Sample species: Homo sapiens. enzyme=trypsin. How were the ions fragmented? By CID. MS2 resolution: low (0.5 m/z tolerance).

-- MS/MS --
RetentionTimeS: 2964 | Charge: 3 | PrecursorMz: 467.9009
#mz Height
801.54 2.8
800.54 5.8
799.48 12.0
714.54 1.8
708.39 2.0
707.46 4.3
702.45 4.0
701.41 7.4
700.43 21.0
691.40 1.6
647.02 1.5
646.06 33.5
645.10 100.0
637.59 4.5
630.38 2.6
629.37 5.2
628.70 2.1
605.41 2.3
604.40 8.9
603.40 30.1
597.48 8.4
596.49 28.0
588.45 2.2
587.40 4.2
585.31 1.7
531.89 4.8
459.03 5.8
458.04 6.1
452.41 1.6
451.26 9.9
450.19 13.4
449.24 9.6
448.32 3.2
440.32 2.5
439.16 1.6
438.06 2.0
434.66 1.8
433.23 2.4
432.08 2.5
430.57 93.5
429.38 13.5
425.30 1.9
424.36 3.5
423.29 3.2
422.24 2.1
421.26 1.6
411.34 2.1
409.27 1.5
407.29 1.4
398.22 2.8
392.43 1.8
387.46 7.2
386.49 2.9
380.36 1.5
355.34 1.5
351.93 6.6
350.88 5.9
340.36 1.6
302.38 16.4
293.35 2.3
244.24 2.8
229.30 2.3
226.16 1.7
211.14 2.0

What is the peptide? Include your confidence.
LPEC(+57.02)EAVC(+71.04)GKPK
Probability correct: 0.90

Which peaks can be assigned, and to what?
211.14 = b2, 244.24 = y2, 302.38 = y5^2, 350.88 = b6^2, 351.93 = y6^2, 387.46 = y7^2, 411.34 = y4-H2O, 429.38 = y4, 430.57 = y11^3, 531.89 = y9^2, 596.49 = y10^2, 603.40 = y5, 604.40 = y5 M+1, 629.37 = b5, 630.38 = b5 M+1, 645.10 = y11^2, 700.43 = b6, 701.41 = b6 M+1, 799.48 = b7, 800.54 = b7 M+1